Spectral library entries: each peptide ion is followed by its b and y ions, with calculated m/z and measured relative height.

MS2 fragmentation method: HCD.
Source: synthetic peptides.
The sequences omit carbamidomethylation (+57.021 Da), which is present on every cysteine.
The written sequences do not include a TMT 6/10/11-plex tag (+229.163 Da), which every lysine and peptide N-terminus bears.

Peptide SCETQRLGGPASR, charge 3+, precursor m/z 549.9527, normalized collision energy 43
* mass_to_charge:175.119, abundance:100.00, label:y1
* mass_to_charge:215.624, abundance:10.81, label:y4++
* mass_to_charge:262.151, abundance:13.51, label:y2
* mass_to_charge:317.202, abundance:24.33, label:b1
* mass_to_charge:333.188, abundance:9.46, label:y3
* mass_to_charge:407.238, abundance:6.76, label:y8++
* mass_to_charge:430.241, abundance:22.97, label:y4
* mass_to_charge:471.267, abundance:5.40, label:y9++
* mass_to_charge:477.233, abundance:43.24, label:b2
* mass_to_charge:487.262, abundance:28.37, label:y5
* mass_to_charge:496.245, abundance:25.68, label:b6++
* mass_to_charge:521.791, abundance:28.37, label:y10++
* mass_to_charge:552.787, abundance:2.70, label:b7++
* mass_to_charge:581.298, abundance:9.46, label:b8++
* mass_to_charge:586.313, abundance:6.76, label:y11++
* mass_to_charge:606.275, abundance:56.74, label:b3
* mass_to_charge:609.809, abundance:74.32, label:b9++
* mass_to_charge:657.368, abundance:59.47, label:y7
* mass_to_charge:666.328, abundance:9.46, label:y12++
* mass_to_charge:693.854, abundance:14.87, label:b11++
* mass_to_charge:707.323, abundance:21.62, label:b4
* mass_to_charge:737.370, abundance:20.28, label:b12++
* mass_to_charge:835.382, abundance:9.46, label:b5

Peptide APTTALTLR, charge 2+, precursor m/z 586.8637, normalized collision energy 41
* mass_to_charge:175.119, abundance:95.02, label:y1
* mass_to_charge:288.203, abundance:13.00, label:y2
* mass_to_charge:301.207, abundance:87.01, label:b1
* mass_to_charge:389.251, abundance:8.00, label:y3
* mass_to_charge:398.260, abundance:3.00, label:b2
* mass_to_charge:499.308, abundance:9.00, label:b3
* mass_to_charge:502.335, abundance:5.00, label:y4
* mass_to_charge:573.372, abundance:9.00, label:y5
* mass_to_charge:600.355, abundance:37.01, label:b4
* mass_to_charge:671.393, abundance:81.01, label:b5
* mass_to_charge:674.420, abundance:13.00, label:y6
* mass_to_charge:775.467, abundance:15.00, label:y7
* mass_to_charge:784.477, abundance:34.01, label:b6
* mass_to_charge:872.520, abundance:100.00, label:y8
* mass_to_charge:885.524, abundance:16.00, label:b7

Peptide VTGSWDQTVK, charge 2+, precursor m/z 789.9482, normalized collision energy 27
* mass_to_charge:329.239, abundance:79.00, label:b1
* mass_to_charge:376.276, abundance:75.98, label:y1
* mass_to_charge:430.286, abundance:25.00, label:b2
* mass_to_charge:475.344, abundance:17.00, label:y2
* mass_to_charge:487.308, abundance:14.00, label:b3
* mass_to_charge:574.340, abundance:22.00, label:b4
* mass_to_charge:576.392, abundance:17.00, label:y3
* mass_to_charge:704.450, abundance:98.00, label:y4
* mass_to_charge:760.419, abundance:11.00, label:b5
* mass_to_charge:819.477, abundance:23.00, label:y5
* mass_to_charge:875.446, abundance:100.00, label:b6
* mass_to_charge:1003.505, abundance:12.00, label:b7
* mass_to_charge:1005.557, abundance:11.00, label:y6
* mass_to_charge:1092.589, abundance:8.00, label:y7
* mass_to_charge:1104.552, abundance:18.01, label:b8
* mass_to_charge:1149.610, abundance:18.99, label:y8
* mass_to_charge:1203.621, abundance:24.00, label:b9
* mass_to_charge:1250.658, abundance:48.00, label:y9

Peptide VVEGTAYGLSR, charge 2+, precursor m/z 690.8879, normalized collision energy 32
* mass_to_charge:175.119, abundance:38.99, label:y1
* mass_to_charge:262.151, abundance:6.00, label:y2
* mass_to_charge:329.239, abundance:81.98, label:b1
* mass_to_charge:375.235, abundance:2.00, label:y3
* mass_to_charge:428.307, abundance:34.01, label:b2
* mass_to_charge:432.257, abundance:8.00, label:y4
* mass_to_charge:557.350, abundance:36.01, label:b3
* mass_to_charge:595.320, abundance:8.00, label:y5
* mass_to_charge:614.371, abundance:8.00, label:b4
* mass_to_charge:666.357, abundance:8.00, label:y6
* mass_to_charge:715.419, abundance:18.99, label:b5
* mass_to_charge:767.405, abundance:5.00, label:y7
* mass_to_charge:786.456, abundance:42.99, label:b6
* mass_to_charge:824.426, abundance:52.98, label:y8
* mass_to_charge:949.519, abundance:21.00, label:b7
* mass_to_charge:953.469, abundance:46.00, label:y9
* mass_to_charge:1006.541, abundance:41.99, label:b8
* mass_to_charge:1052.537, abundance:100.00, label:y10
* mass_to_charge:1119.625, abundance:17.00, label:b9
* mass_to_charge:1206.657, abundance:20.00, label:b10

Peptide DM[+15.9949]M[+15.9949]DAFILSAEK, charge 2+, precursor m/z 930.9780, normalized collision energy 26
* mass_to_charge:345.197, abundance:33.33, label:b1
* mass_to_charge:376.276, abundance:100.00, label:y1
* mass_to_charge:505.318, abundance:33.33, label:y2
* mass_to_charge:663.387, abundance:66.65, label:y4
* mass_to_charge:754.295, abundance:66.65, label:b4
* mass_to_charge:776.472, abundance:66.65, label:y5
* mass_to_charge:1107.661, abundance:66.65, label:y8

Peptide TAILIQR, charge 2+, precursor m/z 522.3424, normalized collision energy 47
* mass_to_charge:175.119, abundance:68.02, label:y1
* mass_to_charge:303.178, abundance:9.00, label:y2
* mass_to_charge:331.218, abundance:20.00, label:b1
* mass_to_charge:402.255, abundance:64.01, label:b2
* mass_to_charge:416.262, abundance:5.00, label:y3
* mass_to_charge:515.339, abundance:100.00, label:b3
* mass_to_charge:529.346, abundance:7.00, label:y4
* mass_to_charge:628.423, abundance:48.00, label:b4
* mass_to_charge:642.430, abundance:3.00, label:y5
* mass_to_charge:713.467, abundance:7.00, label:y6
* mass_to_charge:741.507, abundance:3.00, label:b5

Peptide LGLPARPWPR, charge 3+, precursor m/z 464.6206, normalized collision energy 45
* mass_to_charge:175.119, abundance:46.00, label:y1
* mass_to_charge:272.172, abundance:34.01, label:y2
* mass_to_charge:278.156, abundance:3.00, label:y4++
* mass_to_charge:343.254, abundance:30.00, label:b1
* mass_to_charge:400.276, abundance:100.00, label:b2
* mass_to_charge:419.279, abundance:5.00, label:b6++
* mass_to_charge:440.251, abundance:4.00, label:y7++
* mass_to_charge:458.251, abundance:9.00, label:y3
* mass_to_charge:513.360, abundance:64.01, label:b3
* mass_to_charge:525.304, abundance:4.00, label:y9++
* mass_to_charge:555.304, abundance:41.99, label:y4
* mass_to_charge:681.450, abundance:3.00, label:b5

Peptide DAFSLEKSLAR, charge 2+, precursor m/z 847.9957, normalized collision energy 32
* mass_to_charge:175.119, abundance:16.66, label:y1
* mass_to_charge:345.197, abundance:16.66, label:b1
* mass_to_charge:675.901, abundance:100.00, label:y10++
* mass_to_charge:803.530, abundance:33.33, label:y5
* mass_to_charge:892.461, abundance:16.66, label:b6
* mass_to_charge:1132.689, abundance:16.66, label:y8
* mass_to_charge:1279.757, abundance:16.66, label:y9
* mass_to_charge:1350.794, abundance:33.33, label:y10
* mass_to_charge:1520.872, abundance:33.33, label:b10

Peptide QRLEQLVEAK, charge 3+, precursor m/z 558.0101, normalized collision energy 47
* mass_to_charge:257.669, abundance:38.99, label:b2++
* mass_to_charge:314.211, abundance:5.00, label:b3++
* mass_to_charge:358.229, abundance:37.99, label:b1
* mass_to_charge:376.276, abundance:93.99, label:y1
* mass_to_charge:378.732, abundance:81.98, label:b4++
* mass_to_charge:442.761, abundance:100.00, label:b5++
* mass_to_charge:447.313, abundance:95.02, label:y2
* mass_to_charge:499.303, abundance:46.00, label:b6++
* mass_to_charge:514.330, abundance:11.00, label:b2
* mass_to_charge:548.837, abundance:18.99, label:b7++
* mass_to_charge:576.355, abundance:83.98, label:y3
* mass_to_charge:613.359, abundance:15.00, label:b8++
* mass_to_charge:627.414, abundance:4.00, label:b3
* mass_to_charge:648.877, abundance:3.00, label:b9++
* mass_to_charge:657.901, abundance:3.00, label:y9++
* mass_to_charge:675.424, abundance:40.99, label:y4
* mass_to_charge:756.457, abundance:37.99, label:b4
* mass_to_charge:788.508, abundance:9.00, label:y5
* mass_to_charge:884.515, abundance:25.00, label:b5
* mass_to_charge:916.567, abundance:3.00, label:y6
* mass_to_charge:997.599, abundance:11.00, label:b6
* mass_to_charge:1096.668, abundance:5.00, label:b7
* mass_to_charge:1158.693, abundance:4.00, label:y8
* mass_to_charge:1225.710, abundance:6.00, label:b8